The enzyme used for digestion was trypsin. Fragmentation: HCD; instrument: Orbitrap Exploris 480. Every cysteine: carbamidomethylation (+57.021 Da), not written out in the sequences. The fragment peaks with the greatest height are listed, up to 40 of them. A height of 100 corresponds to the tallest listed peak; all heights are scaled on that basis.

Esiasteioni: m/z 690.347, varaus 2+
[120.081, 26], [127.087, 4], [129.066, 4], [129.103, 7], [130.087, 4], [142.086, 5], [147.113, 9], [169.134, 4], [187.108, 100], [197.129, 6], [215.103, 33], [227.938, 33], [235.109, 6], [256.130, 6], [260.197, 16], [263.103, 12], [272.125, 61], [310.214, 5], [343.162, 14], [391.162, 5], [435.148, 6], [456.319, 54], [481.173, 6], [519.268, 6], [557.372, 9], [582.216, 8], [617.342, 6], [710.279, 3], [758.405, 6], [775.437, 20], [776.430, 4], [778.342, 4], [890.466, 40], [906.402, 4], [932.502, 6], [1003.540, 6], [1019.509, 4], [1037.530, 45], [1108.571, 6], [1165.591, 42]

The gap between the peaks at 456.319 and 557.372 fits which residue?
The step is 101.053; threonine (T) has residue mass 101.048 and matches it.

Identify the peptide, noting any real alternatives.
DVGAFDW[Dioxidation]TPVLK (good)

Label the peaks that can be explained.
| m/z | ion |
|---|---|
| 187.108 | a2 |
| 272.125 | b3 |
| 456.319 | y4 |
| 1037.530 | y8 |
| 1165.591 | y10 |
| 890.466 | y7 |
| 215.103 | b2 |
| 120.081 | imm. F |
| 775.437 | y6 |
| 260.197 | y2 |
| 343.162 | b4 |
| 263.103 | int FD |
| 557.372 | y5 |
| 147.113 | y1 |
| 582.216 | int FDW[Dioxidation]T |
| 129.103 | y1-H2O |
| 235.109 | int FD-CO |
| 481.173 | int FDW[Dioxidation] |
| 519.268 | y8^2 |
| 197.129 | int PV |
| 758.405 | y6-NH3 |
| 435.148 | int DW[Dioxidation]T |
| 1108.571 | y9 |
| 310.214 | int PVL |
| 391.162 | int GAFD |
| 130.087 | y1-NH3 |
| 169.134 | int PV-CO |
| 129.066 | int GA |

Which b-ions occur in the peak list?
b2, b3 and b4.

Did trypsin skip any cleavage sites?
No site was missed.